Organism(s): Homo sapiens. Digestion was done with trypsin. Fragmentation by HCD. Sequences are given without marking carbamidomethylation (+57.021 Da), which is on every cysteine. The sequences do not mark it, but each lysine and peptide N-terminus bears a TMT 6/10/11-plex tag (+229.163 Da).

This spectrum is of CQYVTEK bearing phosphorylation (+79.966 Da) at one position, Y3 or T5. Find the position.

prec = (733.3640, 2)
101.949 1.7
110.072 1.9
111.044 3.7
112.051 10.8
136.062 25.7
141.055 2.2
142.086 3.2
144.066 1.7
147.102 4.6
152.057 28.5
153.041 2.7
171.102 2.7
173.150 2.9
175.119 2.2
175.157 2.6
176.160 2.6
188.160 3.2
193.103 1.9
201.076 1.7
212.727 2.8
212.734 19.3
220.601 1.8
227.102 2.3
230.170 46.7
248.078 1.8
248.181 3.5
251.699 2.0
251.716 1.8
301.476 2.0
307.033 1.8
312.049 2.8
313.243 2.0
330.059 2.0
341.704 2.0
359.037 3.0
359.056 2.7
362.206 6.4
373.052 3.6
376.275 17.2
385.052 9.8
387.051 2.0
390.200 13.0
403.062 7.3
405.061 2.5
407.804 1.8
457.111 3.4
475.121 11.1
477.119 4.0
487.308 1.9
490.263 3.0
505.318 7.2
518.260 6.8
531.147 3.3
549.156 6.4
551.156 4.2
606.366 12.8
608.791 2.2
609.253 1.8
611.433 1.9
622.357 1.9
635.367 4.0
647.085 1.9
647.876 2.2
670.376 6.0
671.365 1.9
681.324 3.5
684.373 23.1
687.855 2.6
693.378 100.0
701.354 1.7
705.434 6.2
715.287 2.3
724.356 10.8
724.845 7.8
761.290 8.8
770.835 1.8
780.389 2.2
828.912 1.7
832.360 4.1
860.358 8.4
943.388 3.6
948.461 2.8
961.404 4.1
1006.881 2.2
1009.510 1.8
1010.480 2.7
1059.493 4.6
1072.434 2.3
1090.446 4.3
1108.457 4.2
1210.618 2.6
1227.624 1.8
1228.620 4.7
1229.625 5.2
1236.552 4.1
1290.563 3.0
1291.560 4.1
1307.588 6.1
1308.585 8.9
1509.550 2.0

The site turns out to be Y3: CQY[+79.9663]VTEK. Judged by y3 at 606.366, b3 at 761.290 and b4 at 860.358, the fit is to Y3 and not to T5.

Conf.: 99%
Ion assignments: y1 +K 376.275; y2 +E 505.318; y3 +T 606.366; y4 +V 705.434; y5 +Y[+79.9663] 948.461; b1 +C 390.200; b2 +Q 518.260; b3 +Y[+79.9663] 761.290; b4 +V 860.358; b5 +T 961.404; b6 +E 1090.446; y2-H2O 487.308; y6-NH3 1059.493; b5-H2O 943.388; b6-H2O 1072.434; a1 362.206; a2 490.263; a4 832.360; precursor-H3PO4(2+) 684.373; precursor-H2O(2+) 724.356; precursor-NH3(2+) 724.845; intact tag 230.170